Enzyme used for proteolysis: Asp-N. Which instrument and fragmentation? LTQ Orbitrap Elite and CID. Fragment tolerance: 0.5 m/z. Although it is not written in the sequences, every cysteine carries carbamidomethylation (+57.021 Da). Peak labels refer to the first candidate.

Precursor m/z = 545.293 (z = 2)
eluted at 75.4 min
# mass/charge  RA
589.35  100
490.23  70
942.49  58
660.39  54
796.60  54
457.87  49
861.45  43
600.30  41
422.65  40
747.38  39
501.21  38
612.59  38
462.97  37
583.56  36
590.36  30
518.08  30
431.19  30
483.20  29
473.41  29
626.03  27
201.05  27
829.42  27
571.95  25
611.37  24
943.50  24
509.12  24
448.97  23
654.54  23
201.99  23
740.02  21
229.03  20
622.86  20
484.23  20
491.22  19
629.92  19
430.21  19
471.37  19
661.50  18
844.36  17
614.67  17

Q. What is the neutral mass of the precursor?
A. Subtract 1.00728 from the m/z and multiply the result by 2: 1088.571 Da.

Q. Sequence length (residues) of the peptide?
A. 10 residues long.

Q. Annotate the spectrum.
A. {"y4": 490.23, "y5": 589.35, "y6": 660.39, "y7": 747.38, "y8": 861.45, "y8++": 431.19, "b2": 229.03, "b4": 430.21, "b5": 501.21, "b6": 600.30, "b8": 829.42, "b9": 942.49, "b5-H2O": 483.20, "a2": 201.05, "y4 M+1": 491.22, "y5 M+1": 590.36, "y6 M+1": 661.50, "b9 M+1": 943.50}

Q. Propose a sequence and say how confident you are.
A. DLNSAVKTLE
Probability correct: 0.99

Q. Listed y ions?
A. y4, y5, y6, y7 and y8.